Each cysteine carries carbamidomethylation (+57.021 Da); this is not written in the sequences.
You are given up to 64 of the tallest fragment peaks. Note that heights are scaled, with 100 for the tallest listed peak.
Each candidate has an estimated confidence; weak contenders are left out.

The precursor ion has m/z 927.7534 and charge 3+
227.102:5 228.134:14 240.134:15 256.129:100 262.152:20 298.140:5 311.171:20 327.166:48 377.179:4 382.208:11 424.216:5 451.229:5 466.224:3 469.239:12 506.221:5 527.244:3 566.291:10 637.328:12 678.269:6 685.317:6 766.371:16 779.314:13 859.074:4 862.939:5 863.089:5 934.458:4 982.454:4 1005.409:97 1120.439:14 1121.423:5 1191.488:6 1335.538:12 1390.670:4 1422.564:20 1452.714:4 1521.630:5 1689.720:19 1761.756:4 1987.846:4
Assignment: [+42.0106]-AAAAPAAAASPEAPAVSGSADPETGDEDSR - 99%
Mods: acetylation on the N-terminus
Theoretical neutral mass: 2780.2373 Da
Mass error: +0.4 ppm
Cleavages seen: 17 of 29
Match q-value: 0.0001
Measured neutral mass: 2780.238 Da
Order taken from the database: A1-A3, A9-A13, P14-A15, G18-S19, P22-E23, G25-D26, S29-R30
Fragment annotation:
227.102 5 internal PE
228.134 14 a(3)
240.134 15 internal AAP
256.129 100 b(3)
262.152 20 y(2)
298.140 5 internal PEA
311.171 20 internal AAAP
327.166 48 b(4)
377.179 4 y(3)
382.208 11 internal PAAAA
424.216 5 b(5)
451.229 5 none
466.224 3 none
469.239 12 internal PAAAAS
506.221 5 y(4)
527.244 3 none
566.291 10 b(7)
637.328 12 b(8)
678.269 6 y(6)
685.317 6 none
766.371 16 none
779.314 13 y(7)
859.074 4 none
862.939 5 none
863.089 5 none
934.458 4 none
982.454 4 none
1005.409 97 y(9)
1120.439 14 y(10)
1121.423 5 none
1191.488 6 y(11)
1335.538 12 y(13)
1390.670 4 none
1422.564 20 y(14)
1452.714 4 none
1521.630 5 y(15)
1689.720 19 y(17)
1761.756 4 none
1987.846 4 none

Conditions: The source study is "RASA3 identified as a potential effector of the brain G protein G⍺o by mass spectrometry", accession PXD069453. Source organism: Mus musculus. The sample: material: whole brain lysate immunoprecipitate; treatment: anti-Gαo IP, GTPγS; dose: 100 µM nucleotide; extract: gel plug in-gel tryptic digest. Digestion enzyme: trypsin. Source instrument: Q Exactive Plus.